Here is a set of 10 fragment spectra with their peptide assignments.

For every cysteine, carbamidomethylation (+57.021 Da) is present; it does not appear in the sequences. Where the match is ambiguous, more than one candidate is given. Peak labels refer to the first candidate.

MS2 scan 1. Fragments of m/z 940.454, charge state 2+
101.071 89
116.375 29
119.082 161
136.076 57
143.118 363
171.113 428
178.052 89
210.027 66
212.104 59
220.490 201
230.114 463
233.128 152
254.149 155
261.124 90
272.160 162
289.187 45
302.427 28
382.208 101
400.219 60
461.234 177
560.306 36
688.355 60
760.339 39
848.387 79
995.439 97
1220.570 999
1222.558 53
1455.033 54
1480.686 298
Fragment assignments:
  461.234 y4
  560.306 y5
  688.355 y6
  848.387 y7
  1220.570 y11
  1480.686 y13
  171.113 b2
  272.160 b3
  400.219 b4
  254.149 b3-H2O
  382.208 b4-H2O
  143.118 a2
  212.104 int TQ-H2O
  230.114 int TQ
  233.128 int PY-CO
  261.124 int PY
  101.071 imm. Q
  136.076 imm. Y
Likeliest peptide: AVTQPYPGAFCQVGEQK [99%]
Calculated monoisotopic mass: 1878.8934 Da; Explained intensity: 82%

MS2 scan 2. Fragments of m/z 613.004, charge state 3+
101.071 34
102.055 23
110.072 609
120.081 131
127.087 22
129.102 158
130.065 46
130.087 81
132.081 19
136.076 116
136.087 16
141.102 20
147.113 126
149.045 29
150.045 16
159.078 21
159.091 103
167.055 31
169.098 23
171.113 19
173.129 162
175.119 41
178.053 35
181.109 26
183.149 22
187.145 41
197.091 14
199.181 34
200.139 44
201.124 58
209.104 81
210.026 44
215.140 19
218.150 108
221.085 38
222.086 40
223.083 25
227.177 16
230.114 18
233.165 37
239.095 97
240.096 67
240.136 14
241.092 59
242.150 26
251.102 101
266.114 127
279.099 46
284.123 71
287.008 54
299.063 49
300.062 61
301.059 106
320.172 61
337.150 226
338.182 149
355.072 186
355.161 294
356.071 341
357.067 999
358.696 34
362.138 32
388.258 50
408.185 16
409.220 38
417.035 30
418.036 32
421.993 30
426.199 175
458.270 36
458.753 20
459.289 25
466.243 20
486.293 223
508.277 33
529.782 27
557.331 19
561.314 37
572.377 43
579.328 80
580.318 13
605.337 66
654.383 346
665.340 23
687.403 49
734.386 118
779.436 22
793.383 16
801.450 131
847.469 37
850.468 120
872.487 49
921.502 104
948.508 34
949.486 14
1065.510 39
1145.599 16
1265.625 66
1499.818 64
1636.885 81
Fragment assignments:
  147.113 y1
  218.150 y2
  388.258 y4
  459.289 y5
  572.377 y6
  687.403 y7
  850.468 y8
  921.502 y9
  529.782 y10^2
  1145.599 y11
  1499.818 y15
  1636.885 y16
  201.124 b2
  338.182 b3
  409.220 b4
  466.243 b5
  579.328 b6
  779.436 b8
  458.753 b9^2
  1265.625 b12
  129.102 y1-H2O
  130.087 y1-NH3
  200.139 y2-H2O
  320.172 b3-H2O
  561.314 b6-H2O
  173.129 a2
  242.150 int AGI
  110.072 imm. H
  136.076 imm. Y
Likeliest peptide: SLHAGIISHAYDIAGLAK [99%]
Calculated monoisotopic mass: 1835.9894 Da; Explained intensity: 32%

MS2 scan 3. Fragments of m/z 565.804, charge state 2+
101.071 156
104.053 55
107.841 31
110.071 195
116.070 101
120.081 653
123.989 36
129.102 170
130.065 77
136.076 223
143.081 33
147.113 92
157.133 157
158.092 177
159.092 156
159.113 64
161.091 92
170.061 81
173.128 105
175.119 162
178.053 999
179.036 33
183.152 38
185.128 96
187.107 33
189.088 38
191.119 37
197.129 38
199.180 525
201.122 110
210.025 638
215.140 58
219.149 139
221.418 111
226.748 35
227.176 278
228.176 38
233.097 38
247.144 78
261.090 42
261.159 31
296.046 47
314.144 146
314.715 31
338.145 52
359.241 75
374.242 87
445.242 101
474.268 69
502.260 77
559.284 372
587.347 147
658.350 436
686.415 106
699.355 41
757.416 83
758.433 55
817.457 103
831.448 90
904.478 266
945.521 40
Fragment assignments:
  175.119 y1
  359.241 y3
  474.268 y4
  587.347 y5
  686.415 y6
  817.457 y7
  945.521 y8
  314.144 b3
  158.092 a2
  101.071 imm. Q
  104.053 imm. M
Likeliest peptide: NAQMVLDLAR [90%]
Calculated monoisotopic mass: 1129.5914 Da; Explained intensity: 14%

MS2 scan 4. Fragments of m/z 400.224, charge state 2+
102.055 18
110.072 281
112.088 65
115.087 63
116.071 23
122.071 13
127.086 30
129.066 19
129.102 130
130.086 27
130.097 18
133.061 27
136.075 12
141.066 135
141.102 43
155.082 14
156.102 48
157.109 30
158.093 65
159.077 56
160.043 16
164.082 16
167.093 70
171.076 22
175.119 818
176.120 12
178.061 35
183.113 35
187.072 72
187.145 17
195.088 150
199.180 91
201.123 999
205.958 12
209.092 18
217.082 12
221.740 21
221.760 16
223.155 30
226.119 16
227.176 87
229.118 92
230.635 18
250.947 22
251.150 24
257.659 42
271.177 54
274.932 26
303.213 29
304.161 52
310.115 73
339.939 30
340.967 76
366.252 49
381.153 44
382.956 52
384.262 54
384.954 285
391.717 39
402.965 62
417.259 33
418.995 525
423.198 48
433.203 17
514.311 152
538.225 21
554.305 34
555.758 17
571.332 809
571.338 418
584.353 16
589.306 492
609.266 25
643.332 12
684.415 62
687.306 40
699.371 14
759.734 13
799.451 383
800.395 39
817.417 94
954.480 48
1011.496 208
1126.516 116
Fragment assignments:
  175.119 y1
  303.213 y2
  417.259 y3
  514.311 y4
  257.659 y4^2
  571.332 y5
  684.415 y6
  229.118 b2
  157.109 y1-H2O
  158.093 y1-NH3
  554.305 y5-NH3
  304.161 b6-H2O^2
  201.123 a2
  112.088 imm. R-NH3
Likeliest peptide: DIGPNKR [99%]
Calculated monoisotopic mass: 798.4348 Da; Explained intensity: 39%

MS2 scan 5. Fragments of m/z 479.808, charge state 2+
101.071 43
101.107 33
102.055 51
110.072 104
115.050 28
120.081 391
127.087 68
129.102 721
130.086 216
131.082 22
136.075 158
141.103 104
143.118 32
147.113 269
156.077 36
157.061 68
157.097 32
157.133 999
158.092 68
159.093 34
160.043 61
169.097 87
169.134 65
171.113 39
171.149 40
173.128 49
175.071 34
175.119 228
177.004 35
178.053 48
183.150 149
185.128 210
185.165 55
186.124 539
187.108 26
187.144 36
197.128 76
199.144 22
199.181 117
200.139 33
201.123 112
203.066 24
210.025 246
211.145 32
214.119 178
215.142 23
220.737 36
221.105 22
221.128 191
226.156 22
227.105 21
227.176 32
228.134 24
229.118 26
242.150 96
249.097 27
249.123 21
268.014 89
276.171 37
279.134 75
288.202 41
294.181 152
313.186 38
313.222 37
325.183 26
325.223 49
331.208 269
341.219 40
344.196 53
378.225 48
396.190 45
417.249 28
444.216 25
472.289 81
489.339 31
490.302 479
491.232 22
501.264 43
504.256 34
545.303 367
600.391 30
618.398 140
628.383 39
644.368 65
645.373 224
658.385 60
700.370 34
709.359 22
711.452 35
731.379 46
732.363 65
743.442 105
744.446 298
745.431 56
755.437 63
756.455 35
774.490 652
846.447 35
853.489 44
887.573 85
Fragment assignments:
  147.113 y1
  294.181 y2
  490.302 y4
  618.398 y5
  774.490 y7
  887.573 y8
  185.128 b2
  242.150 b3
  341.219 b4
  129.102 y1-H2O
  130.086 y1-NH3
  276.171 y2-H2O
  472.289 y4-H2O
  226.156 b5-H2O^2
  157.133 a2
  313.222 a4
  325.223 int VKP
  344.196 int PVF
  101.107 imm. K
  120.081 imm. F
Likeliest peptide: AIGVKPVFK [99%]
Calculated monoisotopic mass: 957.6011 Da; Explained intensity: 44%

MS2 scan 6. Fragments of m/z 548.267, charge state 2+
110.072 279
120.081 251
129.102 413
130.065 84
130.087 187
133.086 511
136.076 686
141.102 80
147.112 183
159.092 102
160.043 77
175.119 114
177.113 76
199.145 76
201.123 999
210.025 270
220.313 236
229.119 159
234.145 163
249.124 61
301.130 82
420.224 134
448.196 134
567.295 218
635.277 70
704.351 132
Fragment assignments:
  147.112 y1
  234.145 y2
  420.224 y3
  567.295 y4
  704.351 y5
  229.119 b2
  129.102 y1-H2O
  130.087 y1-NH3
  201.123 a2
  301.130 int YH
  448.196 int YHF
  110.072 imm. H
  120.081 imm. F
  136.076 imm. Y
  159.092 imm. W
Likeliest peptide: DLYHFWSK [99%]
Calculated monoisotopic mass: 1094.5185 Da; Explained intensity: 71%

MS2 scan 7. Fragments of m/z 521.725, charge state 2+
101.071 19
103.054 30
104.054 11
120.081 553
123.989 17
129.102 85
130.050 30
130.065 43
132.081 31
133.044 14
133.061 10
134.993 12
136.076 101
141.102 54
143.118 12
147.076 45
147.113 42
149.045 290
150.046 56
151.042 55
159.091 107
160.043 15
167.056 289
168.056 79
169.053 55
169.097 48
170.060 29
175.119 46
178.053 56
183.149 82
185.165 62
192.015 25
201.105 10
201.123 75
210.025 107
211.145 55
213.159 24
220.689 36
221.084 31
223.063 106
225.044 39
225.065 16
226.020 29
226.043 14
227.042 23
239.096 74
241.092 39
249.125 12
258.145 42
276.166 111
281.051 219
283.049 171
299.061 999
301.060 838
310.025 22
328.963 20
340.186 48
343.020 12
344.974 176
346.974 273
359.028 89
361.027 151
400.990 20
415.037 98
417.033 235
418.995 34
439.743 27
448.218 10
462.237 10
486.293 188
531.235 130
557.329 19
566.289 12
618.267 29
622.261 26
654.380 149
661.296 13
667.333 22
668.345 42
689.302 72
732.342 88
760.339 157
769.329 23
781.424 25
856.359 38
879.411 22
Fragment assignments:
  175.119 y1
  276.166 y2
  462.237 y4
  622.261 y5
  769.329 y6
  856.359 y7
  120.081 imm. F
  133.044 imm. C(cam)
  159.091 imm. W
Likeliest peptide: WSFCADTR [90%]
Calculated monoisotopic mass: 1041.4338 Da; Explained intensity: 12%

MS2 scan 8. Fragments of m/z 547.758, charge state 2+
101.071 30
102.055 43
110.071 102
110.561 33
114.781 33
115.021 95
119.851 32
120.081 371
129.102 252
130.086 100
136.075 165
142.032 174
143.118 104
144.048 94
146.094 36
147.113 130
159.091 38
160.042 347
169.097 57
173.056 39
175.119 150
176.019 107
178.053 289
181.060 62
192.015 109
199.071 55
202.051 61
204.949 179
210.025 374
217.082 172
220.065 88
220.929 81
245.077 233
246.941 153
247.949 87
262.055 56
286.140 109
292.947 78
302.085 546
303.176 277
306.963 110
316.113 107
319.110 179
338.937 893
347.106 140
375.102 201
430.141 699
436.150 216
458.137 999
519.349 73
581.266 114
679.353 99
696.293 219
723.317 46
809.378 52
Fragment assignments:
  175.119 y1
  303.176 y2
  581.266 y4
  696.293 y5
  809.378 y6
  173.056 b2
  286.140 b3
  101.071 imm. Q
  136.075 imm. Y
Likeliest peptide: DGLIDYDQR [90%]
Calculated monoisotopic mass: 1093.5040 Da; Explained intensity: 12%

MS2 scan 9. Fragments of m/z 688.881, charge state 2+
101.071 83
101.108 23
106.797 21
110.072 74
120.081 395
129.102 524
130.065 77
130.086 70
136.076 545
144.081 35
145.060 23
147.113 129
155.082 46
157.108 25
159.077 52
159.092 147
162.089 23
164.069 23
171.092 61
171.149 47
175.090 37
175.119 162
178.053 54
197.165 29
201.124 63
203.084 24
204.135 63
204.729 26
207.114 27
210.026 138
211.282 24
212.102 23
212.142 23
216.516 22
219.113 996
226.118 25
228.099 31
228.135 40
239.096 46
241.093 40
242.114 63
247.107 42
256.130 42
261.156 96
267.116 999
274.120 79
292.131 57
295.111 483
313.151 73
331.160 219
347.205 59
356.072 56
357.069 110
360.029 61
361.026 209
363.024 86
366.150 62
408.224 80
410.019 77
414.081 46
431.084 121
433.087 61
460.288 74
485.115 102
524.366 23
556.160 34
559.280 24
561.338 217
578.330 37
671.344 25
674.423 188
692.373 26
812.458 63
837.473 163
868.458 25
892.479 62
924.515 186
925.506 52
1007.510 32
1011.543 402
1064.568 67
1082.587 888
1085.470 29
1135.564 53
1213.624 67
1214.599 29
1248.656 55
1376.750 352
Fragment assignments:
  147.113 y1
  204.135 y2
  261.156 y3
  408.224 y4
  578.330 y6
  692.373 y7
  892.479 y9
  1007.510 y10
  1135.564 y11
  1248.656 y12
  129.102 y1-H2O
  130.086 y1-NH3
  559.280 y11-H2O^2
  1213.624 b12-NH3
  101.108 a1
  1376.750 precursor
  101.071 imm. Q
  120.081 imm. F
Likeliest peptide: KLQDSLNGLFGGK [90%]
Calculated monoisotopic mass: 1375.7460 Da; Explained intensity: 20%

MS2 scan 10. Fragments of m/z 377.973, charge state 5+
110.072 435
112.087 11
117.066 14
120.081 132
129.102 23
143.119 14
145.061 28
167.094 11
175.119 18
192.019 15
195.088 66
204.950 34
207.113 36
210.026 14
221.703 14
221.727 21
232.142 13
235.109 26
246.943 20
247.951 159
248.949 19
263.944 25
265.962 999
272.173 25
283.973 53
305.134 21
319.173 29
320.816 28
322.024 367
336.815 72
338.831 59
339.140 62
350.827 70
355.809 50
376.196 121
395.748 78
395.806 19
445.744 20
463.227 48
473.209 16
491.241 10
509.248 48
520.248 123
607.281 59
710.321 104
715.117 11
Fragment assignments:
  175.119 y1
  232.142 y2
  319.173 y3
  376.196 y4
  463.227 y5
  520.248 y6
  195.088 b2
  339.140 b4
  509.248 b6
  491.241 b6-H2O
  167.094 a2
  110.072 imm. H
  112.087 imm. R-NH3
Likeliest peptide: HGSGLGHSSSHGQHGSGSGR [90%]
Calculated monoisotopic mass: 1884.8324 Da; Explained intensity: 27%

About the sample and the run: Proteins were proteolysed with trypsin. The instrument used was Orbitrap Fusion. Where isotope peaks gave a fragment's charge, it was converted to its singly charged m/z.